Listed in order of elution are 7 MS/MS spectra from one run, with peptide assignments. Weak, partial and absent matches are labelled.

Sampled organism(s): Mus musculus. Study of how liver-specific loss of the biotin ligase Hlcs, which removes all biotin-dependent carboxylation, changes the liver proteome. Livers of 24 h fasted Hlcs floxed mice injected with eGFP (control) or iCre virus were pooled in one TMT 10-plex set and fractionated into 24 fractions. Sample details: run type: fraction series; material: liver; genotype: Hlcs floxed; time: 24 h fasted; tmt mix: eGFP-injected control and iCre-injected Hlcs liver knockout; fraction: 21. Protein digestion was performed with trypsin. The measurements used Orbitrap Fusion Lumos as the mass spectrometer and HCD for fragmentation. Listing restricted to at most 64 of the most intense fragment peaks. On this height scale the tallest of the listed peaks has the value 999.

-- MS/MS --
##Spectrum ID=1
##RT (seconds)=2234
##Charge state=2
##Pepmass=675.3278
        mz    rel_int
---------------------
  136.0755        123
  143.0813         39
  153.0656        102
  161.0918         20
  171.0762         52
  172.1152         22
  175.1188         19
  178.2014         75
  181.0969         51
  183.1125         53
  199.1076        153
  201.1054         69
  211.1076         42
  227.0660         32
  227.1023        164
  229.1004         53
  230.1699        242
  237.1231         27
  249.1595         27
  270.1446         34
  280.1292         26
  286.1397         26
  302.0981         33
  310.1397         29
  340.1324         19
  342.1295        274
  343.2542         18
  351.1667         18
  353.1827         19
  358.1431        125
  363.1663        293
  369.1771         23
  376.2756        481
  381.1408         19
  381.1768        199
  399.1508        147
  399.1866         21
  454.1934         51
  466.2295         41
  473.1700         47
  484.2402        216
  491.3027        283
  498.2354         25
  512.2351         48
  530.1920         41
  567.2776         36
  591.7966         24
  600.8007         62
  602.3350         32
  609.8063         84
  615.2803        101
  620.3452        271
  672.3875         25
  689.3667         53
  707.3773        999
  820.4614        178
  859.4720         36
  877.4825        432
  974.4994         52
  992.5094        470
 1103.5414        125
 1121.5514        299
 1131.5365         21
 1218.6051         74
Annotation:
mz,ion
199.11,PE-CO internal
201.11,a2
227.10,PE internal
229.10,b2
230.17,whole tag
286.14,DGL internal
302.10,EDG internal
340.13,b3-H2O
342.13,PED internal
358.14,b3
376.28,y1
399.15,PEDG internal
473.17,b4
491.30,y2
512.24,PEDGL internal
530.19,b5
600.80,y9-H2O 2+
602.34,y3-H2O
609.81,y9 2+
620.35,y3
689.37,y4-H2O
707.38,y4
820.46,y5
859.47,y6-H2O
877.48,y6
974.50,y7-H2O
992.51,y7
1103.54,y8-H2O
1121.55,y8
1218.61,y9
Best hit: MPEDGLSEDK(+229.16) [confident, 99%]
Monoisotopic mass: 1348.6383 Da | Bonds covered: 9 of 9 | Measured neutral mass: 1348.641 Da

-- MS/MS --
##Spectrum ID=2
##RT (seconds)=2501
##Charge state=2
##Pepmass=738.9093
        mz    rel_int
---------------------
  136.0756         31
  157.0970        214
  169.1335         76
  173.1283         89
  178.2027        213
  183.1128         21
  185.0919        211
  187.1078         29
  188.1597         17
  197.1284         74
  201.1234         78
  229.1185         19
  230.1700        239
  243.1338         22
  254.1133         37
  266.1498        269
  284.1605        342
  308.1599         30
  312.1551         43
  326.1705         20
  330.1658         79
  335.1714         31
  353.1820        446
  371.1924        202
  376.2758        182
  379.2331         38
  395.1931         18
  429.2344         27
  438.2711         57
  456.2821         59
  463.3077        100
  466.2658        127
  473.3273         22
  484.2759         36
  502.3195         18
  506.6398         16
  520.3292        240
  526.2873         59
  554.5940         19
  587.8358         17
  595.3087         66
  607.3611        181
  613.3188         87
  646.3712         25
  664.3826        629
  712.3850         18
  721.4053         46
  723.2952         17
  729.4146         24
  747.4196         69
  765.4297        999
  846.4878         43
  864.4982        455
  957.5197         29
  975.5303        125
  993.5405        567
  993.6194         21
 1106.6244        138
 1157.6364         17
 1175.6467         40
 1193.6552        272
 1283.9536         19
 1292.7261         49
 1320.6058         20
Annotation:
mz,ion
157.10,a2
169.13,PV-CO internal
173.13,SI-CO internal
183.11,SI-H2O internal
185.09,b2
187.11,VS internal
197.13,PV internal
201.12,SI internal
229.12,EV internal
230.17,whole tag
243.13,IE internal
266.15,b3-H2O
284.16,b3
312.16,SIE-H2O internal
330.17,SIE internal
353.18,b4-H2O
371.19,b4
376.28,y1
429.23,VSIE internal
456.28,a5
463.31,y2
466.27,b5-H2O
484.28,b5
502.32,y3-H2O
520.33,y3
526.29,PVSIE internal
595.31,b6-H2O
607.36,y4
613.32,b6
646.37,y5-H2O
664.38,y5
712.39,b7
747.42,y6-H2O
765.43,y6
846.49,y7-H2O
864.50,y7
975.53,y8-H2O
993.54,y8
1106.62,y9
1175.65,y10-H2O
1193.66,y10
1292.73,y11
Best hit: SPVSIEVTGSGSK(+229.16) [confident, 99%]
Monoisotopic mass: 1475.8034 Da | Bonds covered: 11 of 12 | Measured neutral mass: 1475.804 Da

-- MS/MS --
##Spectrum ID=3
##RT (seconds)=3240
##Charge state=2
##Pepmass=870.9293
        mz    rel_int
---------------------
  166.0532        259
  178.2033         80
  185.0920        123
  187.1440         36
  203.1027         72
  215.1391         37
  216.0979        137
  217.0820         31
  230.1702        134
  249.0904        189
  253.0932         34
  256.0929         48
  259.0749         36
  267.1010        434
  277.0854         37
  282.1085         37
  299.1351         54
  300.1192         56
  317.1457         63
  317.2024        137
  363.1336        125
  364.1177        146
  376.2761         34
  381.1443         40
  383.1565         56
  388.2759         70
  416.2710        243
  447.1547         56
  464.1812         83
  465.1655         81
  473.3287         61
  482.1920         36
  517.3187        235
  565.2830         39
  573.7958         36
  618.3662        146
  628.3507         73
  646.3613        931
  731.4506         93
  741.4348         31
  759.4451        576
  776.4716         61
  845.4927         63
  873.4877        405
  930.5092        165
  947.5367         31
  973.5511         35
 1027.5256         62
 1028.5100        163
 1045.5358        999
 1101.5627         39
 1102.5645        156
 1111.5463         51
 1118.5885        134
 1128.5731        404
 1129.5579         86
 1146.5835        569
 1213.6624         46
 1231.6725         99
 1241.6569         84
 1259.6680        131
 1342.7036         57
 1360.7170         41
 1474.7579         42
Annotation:
mz,ion
166.05,y1
187.14,TI-CO internal
203.10,y2-CH4SO
215.14,TI internal
216.10,TN internal
217.08,DT internal
230.17,whole tag
249.09,y2-H2O
267.10,y2
317.15,y3-CH4SO
317.20,b1
363.13,y3-H2O
364.12,y3-NH3
381.14,y3
388.28,a2
416.27,b2
464.18,y4-H2O
465.17,y4-NH3
482.19,y4
517.32,b3
618.37,a4
628.35,b4-H2O
646.36,b4
731.45,a5
741.43,b5-H2O
759.45,b5
845.49,a6
873.49,b6
930.51,b7
1027.53,b8-H2O
1028.51,b8-NH3
1045.54,b8
1118.59,a9
1128.57,b9-H2O
1129.56,b9-NH3
1146.58,b9
1231.67,a10
1241.66,b10-H2O
1259.67,b10
1342.70,b11-H2O
1360.72,b11
1474.76,b12
Best hit: (+229.16)-SVTELNGDTITNTM(+15.99) [confident, 99%]
Monoisotopic mass: 1739.8450 Da | Bonds covered: 13 of 13 | Measured neutral mass: 1739.844 Da

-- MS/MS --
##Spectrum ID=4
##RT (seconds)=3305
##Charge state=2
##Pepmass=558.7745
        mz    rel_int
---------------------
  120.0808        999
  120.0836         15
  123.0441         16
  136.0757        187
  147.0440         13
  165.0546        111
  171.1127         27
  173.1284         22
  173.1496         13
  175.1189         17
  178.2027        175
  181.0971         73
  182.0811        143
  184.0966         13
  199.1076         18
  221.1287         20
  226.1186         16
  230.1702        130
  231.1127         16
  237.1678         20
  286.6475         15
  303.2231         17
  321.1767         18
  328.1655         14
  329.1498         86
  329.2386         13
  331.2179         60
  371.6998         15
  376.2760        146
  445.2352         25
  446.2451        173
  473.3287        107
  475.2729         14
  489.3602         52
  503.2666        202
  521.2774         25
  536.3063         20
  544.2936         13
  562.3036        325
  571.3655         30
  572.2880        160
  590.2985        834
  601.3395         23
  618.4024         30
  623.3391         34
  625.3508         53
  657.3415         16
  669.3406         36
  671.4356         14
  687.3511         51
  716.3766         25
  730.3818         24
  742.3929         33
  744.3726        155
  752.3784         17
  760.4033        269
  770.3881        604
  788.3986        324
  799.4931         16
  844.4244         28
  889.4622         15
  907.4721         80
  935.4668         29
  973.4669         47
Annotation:
mz,ion
120.08,F immonium
136.08,Y immonium
171.11,PT-CO internal
181.10,PT-H2O internal
182.08,y1
199.11,PT internal
230.17,whole tag
303.22,a1
329.15,y2
331.22,b1
446.25,b2
475.27,a3
503.27,b3
562.30,a4
572.29,b4-H2O
590.30,b4
669.34,b5-H2O
687.35,b5
760.40,a6
770.39,b6-H2O
788.40,b6
907.47,a7
935.47,b7
Best hit: (+229.16)-TDGSPTFY [confident, 99%]
Monoisotopic mass: 1115.5338 Da | Bonds covered: 7 of 7 | Measured neutral mass: 1115.534 Da

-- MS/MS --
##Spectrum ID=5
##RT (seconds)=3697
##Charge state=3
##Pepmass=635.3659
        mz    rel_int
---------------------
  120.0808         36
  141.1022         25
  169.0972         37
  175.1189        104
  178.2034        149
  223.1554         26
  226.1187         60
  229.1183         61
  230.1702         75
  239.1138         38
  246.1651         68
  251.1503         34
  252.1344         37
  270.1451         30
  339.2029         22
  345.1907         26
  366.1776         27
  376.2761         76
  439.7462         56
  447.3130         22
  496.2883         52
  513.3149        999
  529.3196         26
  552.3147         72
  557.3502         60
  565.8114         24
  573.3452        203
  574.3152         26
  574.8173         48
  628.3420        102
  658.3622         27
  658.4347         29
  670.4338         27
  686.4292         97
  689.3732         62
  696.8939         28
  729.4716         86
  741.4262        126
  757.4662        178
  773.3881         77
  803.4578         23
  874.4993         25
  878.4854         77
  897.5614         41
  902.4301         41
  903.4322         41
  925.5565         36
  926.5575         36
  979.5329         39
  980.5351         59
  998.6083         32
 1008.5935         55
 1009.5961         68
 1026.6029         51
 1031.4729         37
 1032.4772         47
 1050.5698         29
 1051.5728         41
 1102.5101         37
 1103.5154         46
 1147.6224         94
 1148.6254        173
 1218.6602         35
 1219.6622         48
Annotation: none made
Best hit: none found
Measured neutral mass: 1903.076 Da

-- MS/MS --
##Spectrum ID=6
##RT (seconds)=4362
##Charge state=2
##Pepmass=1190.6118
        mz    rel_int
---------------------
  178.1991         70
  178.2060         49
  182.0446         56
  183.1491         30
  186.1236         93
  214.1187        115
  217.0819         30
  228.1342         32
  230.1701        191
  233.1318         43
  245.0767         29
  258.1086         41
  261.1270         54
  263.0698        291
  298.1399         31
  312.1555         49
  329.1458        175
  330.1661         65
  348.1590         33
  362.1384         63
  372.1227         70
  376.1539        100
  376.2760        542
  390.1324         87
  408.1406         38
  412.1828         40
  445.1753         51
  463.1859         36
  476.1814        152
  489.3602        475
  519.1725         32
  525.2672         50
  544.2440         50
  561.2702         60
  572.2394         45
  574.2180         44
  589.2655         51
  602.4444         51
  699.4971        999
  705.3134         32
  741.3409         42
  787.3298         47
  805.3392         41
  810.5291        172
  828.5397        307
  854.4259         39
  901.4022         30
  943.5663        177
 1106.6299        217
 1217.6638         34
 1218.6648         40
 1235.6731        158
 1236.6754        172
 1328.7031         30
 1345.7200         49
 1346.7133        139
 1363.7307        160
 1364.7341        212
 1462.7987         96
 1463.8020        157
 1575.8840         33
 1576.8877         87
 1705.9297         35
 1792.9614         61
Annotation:
mz,ion
186.12,a2
214.12,b2
217.08,SE internal
228.13,VQ internal
230.17,whole tag
233.13,M(+15.99)L-CO internal
245.08,DE internal
258.11,QE internal
261.13,M(+15.99)L internal
263.07,DM(+15.99) internal
312.16,LSE-H2O internal
329.15,b3
330.17,LSE internal
348.16,M(+15.99)LS internal
362.14,VDM(+15.99) internal
376.15,DM(+15.99)L internal
376.28,y1
390.13,EYD-H2O internal
408.14,EYD internal
412.18,b4-CH4SO
463.19,DM(+15.99)LS internal
476.18,b4
489.36,y2
525.27,b5-CH4SO
561.27,a5
572.24,b5-NH3
589.27,b5
602.44,y3
699.50,y4
741.34,b7-CH4SO
787.33,b7-H2O
805.34,b7
810.53,y5-H2O
828.54,y5
854.43,b8-CH4SO
901.40,b8-NH3
943.57,y6
1106.63,y7
1217.66,y8-H2O
1218.66,y8-H2O isotope
1235.67,y8
1236.68,y8 isotope
1345.72,y9-H2O
1346.71,y9-NH3
1363.73,y9
1364.73,y9 isotope
1462.80,y10
1463.80,y10 isotope
1575.88,y11
Best hit: NVDM(+15.99)LSELVQEYDEPILK(+229.16) [confident, 99%]
Monoisotopic mass: 2379.2082 Da | Bonds covered: 15 of 17 | Measured neutral mass: 2379.209 Da

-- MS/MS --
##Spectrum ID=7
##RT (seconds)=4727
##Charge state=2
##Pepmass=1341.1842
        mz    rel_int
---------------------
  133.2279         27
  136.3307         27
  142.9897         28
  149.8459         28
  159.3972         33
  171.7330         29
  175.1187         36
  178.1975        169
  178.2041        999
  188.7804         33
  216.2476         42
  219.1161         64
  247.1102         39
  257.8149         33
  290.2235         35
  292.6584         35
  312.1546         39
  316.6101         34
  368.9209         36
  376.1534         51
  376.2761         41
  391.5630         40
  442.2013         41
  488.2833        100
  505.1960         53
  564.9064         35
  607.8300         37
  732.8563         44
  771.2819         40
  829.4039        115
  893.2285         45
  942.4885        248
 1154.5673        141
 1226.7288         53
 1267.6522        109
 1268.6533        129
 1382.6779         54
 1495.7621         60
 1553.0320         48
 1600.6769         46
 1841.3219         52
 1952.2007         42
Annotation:
mz,ion
175.12,y1
219.12,a2
247.11,b2
312.15,b3-CH4SO
376.15,b3
488.28,y4
505.20,b4
829.40,y7
942.49,y8
1154.57,y10
1267.65,y11
1268.65,y11 isotope
1382.68,y12
1495.76,y13
Best hit: M(+15.99)VEEIGVELAVLDLPDLPEDELAR [probable, 90%]
Monoisotopic mass: 2680.3517 Da | Bonds covered: 11 of 23 | Measured neutral mass: 2680.354 Da